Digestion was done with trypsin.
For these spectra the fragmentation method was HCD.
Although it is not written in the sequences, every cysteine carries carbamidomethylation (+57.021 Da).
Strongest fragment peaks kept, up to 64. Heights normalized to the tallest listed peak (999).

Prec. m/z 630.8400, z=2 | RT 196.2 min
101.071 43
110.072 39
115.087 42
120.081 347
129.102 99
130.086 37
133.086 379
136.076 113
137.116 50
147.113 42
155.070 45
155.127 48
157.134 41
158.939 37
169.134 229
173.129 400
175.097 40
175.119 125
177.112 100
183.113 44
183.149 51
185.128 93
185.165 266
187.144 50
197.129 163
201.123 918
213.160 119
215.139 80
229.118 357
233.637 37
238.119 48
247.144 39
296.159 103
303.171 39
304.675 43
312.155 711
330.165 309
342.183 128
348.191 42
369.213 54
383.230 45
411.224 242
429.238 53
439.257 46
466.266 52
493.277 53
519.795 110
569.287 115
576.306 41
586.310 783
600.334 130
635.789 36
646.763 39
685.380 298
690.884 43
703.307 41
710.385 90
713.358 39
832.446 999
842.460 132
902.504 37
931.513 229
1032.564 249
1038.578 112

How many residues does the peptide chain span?
Residue count: 10.

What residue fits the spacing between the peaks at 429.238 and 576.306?
With a residue mass of 147.068, phenylalanine (F) matches the gap of 147.068.

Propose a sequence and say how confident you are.
DITVFVPQWR, highly likely; alternatively N(+0.98)ITVFVPQWR, less likely

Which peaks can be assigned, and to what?
* 101.07 = imm Q
* 120.08 = imm F
* 169.13 = int(VP-CO)
* 175.12 = y1
* 187.14 = int(IT-CO)
* 197.13 = int(VP)
* 201.12 = a2
* 215.14 = int(IT)
* 229.12 = b2
* 247.14 = int(VF)
* 312.16 = b3-H2O
* 330.17 = b3
* 348.19 = int(TVF)
* 411.22 = b4-H2O
* 429.24 = b4
* 466.27 = y7^2
* 569.29 = y4-NH3
* 576.31 = b5
* 586.31 = y4
* 685.38 = y5
* 832.45 = y6
* 931.51 = y7
* 1032.56 = y8

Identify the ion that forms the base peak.
Peak m/z 832.446 -> y6: the last 6 residues (FVPQWR), charge 1+.

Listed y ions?
y1, y4, y5, y6, y7 and y8.

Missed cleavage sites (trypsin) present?
Zero.

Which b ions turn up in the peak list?
b2, b3, b4 and b5.